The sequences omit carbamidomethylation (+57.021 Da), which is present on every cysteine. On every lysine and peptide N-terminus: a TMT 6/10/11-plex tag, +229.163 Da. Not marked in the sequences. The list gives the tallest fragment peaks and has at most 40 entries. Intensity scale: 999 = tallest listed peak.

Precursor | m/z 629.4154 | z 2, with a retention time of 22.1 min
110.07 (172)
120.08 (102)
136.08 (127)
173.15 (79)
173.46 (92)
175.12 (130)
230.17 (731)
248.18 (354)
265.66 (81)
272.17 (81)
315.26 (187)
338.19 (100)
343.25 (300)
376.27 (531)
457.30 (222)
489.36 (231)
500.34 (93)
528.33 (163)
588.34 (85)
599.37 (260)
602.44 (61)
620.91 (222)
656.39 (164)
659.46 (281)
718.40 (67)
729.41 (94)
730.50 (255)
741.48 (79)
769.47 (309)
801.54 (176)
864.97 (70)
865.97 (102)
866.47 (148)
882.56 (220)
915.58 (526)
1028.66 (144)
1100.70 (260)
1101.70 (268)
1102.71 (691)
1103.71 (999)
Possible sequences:
1) LGGAIAGLK (0.60)
2) LGGAAIGLK (0.35)
Precursor neutral mass: 1256.816 Da
Matched peaks, assuming the first: 376.27 y1; 489.36 y2; 730.50 y5; 801.54 y6; 915.58 y8; 343.25 b1; 457.30 b3; 528.33 b4; 769.47 b7; 882.56 b8; 315.26 a1; 500.34 a4; 741.48 a7; 620.91 precursor-NH3 2+; 230.17 cleaved tag

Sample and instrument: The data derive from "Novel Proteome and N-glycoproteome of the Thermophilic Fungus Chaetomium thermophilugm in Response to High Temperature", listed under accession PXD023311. The sample material stems from Thermochaetoides thermophila. Digestion of the proteins employed trypsin. Instrument: Q Exactive Plus (fragmentation by HCD).